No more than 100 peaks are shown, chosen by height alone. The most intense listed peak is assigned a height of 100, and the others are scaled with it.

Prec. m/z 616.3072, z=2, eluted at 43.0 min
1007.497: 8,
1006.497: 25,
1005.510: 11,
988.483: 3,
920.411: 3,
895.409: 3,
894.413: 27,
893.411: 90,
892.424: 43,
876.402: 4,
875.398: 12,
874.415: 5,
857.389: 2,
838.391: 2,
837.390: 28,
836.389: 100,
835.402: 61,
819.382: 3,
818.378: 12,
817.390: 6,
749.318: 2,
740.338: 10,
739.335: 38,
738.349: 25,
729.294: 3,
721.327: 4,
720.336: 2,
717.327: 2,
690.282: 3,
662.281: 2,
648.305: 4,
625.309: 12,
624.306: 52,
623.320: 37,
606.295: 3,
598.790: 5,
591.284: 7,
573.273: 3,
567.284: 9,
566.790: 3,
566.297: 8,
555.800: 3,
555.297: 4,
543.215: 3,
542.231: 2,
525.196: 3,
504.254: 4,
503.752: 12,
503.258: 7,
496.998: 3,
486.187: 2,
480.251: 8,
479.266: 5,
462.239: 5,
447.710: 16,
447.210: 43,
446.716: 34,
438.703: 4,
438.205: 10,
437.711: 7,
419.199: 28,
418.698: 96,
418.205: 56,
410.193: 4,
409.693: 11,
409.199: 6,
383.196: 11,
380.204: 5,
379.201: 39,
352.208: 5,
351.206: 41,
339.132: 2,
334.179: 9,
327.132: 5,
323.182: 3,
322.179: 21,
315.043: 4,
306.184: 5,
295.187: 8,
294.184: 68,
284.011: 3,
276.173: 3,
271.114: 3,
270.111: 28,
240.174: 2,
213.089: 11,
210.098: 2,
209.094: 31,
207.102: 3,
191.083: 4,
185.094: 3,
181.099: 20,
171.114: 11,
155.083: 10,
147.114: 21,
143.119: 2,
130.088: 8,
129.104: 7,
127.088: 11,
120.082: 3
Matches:
  Q(deam)PLGPDGSQGFK, probability 99%
Calculated mass: 1230.5881 Da; Explained intensity: 53%; Backbone bonds with an ion: 10 of 11; Source protein: SUZ RNA-binding domain-containing (SZRD1, Q7Z422); Protein positions: 138-149; Observed mass: 1230.600 Da; Stretches of unproven order: Q1-P2
Assignments: immonium F 120.082; int(GP-28) 127.088; y_1-18 129.104; y_1-17 130.088; int(LG-28) 143.119; y_1 147.114; int(GP) 155.083; int(LG) 171.114; int(PD-28) 185.094; b_2-18 209.094; b_2-18 isotope 210.098; int(PD) 213.089; int(GPD) 270.111; int(GPD) isotope 271.114; y_2-18 276.173; y_2 294.184; y_2 isotope 295.187; b_3-18 322.179; b_3-18 isotope 323.182; int(GPDG) 327.132; y_3-17 334.179; y_3 351.206; y_3 isotope 352.208; b_4-18 379.201; b_4-18 isotope 380.204; int(LGPD) 383.196; y_8-18(2+) 409.199; y_8-17(2+) 409.693; y_8-17(2+) isotope 410.193; y_8(2+) 418.205; y_9-18(2+) 437.711; y_9-17(2+) 438.205; y_9-17(2+) isotope 438.703; y_9(2+) 446.716; y_4-17 462.239; y_4 479.266; int(PLGPD) 480.251; y_10(2+) 503.258; y_5 566.297; b_6-18 591.284; y_6-17 606.295; y_6 623.320; b_7-18 648.305; y_7-18 720.336; y_7-17 721.327; y_7 738.349; y_8-18 817.390; y_8-17 818.378; y_8-17 isotope 819.382; y_8 835.402; y_9-18 874.415; y_9-17 875.398; y_9-17 isotope 876.402; y_9 892.424; b_10-18 920.411; y_10-17 988.483; y_10 1005.510

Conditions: The biological source of the sample is Homo sapiens. Digest: trypsin. The experiment used HCD for fragmentation.